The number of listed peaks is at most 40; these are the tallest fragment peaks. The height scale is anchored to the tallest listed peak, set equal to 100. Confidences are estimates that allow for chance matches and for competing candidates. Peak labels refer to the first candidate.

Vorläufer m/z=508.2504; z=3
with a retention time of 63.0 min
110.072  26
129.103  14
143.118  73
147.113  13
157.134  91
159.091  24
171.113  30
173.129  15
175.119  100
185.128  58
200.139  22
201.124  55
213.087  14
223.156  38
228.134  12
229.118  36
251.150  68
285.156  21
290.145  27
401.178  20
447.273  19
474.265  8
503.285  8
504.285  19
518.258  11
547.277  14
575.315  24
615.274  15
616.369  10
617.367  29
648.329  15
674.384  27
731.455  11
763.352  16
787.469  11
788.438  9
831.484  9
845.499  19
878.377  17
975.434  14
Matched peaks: 175.119 is y1 +R, 547.277 is y3 +WW, 648.329 is y4 +T, 763.352 is y5 +D, 878.377 is y6 +D, 975.434 is y7 +P, 251.150 is b2 +HL, 447.273 is b4 +PV, 223.156 is a2, 110.072 is immonium H, 159.091 is immonium W
Likeliest peptide: HLPVTPDDTWWR (very likely)
PTMs: none
Chemical formula: C71H99N19O19
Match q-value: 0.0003
Source protein: NH(3)-dependent NAD(+) synthetase (nadE, A0AAJ6APX8)
Residues the ladder does not order: H1-L2, P3-V4

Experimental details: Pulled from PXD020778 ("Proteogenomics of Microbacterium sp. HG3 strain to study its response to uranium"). Derived from Microbacterium sp. Conditions of this sample: strain: HG3. Cleavage enzyme: trypsin. Source instrument: Q Exactive HF.